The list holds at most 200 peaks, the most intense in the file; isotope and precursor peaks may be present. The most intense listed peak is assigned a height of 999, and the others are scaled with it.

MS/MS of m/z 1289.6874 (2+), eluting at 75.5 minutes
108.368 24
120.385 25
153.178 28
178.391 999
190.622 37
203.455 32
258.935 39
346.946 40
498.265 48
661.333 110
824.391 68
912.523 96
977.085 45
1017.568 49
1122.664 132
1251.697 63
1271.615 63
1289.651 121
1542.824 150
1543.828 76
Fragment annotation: 498.265 is b4; 661.333 is b5; 824.391 is b6; 912.523 is y8; 1122.664 is y10; 1251.697 is y11; 1542.824 is y13; 1543.828 is y13 iso1
Matches:
* [Carbamidomethyl]-LAQQYYLVYQEPIPTAQLVQR (35%)

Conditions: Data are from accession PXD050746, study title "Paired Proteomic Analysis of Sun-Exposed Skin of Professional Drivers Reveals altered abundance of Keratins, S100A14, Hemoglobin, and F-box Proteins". Derived from Homo sapiens. The sample: material: facial skin (microdermabrasion sample). Digestion was done with trypsin. Peptides were fragmented with HCD and the spectra were recorded on Orbitrap Fusion Lumos.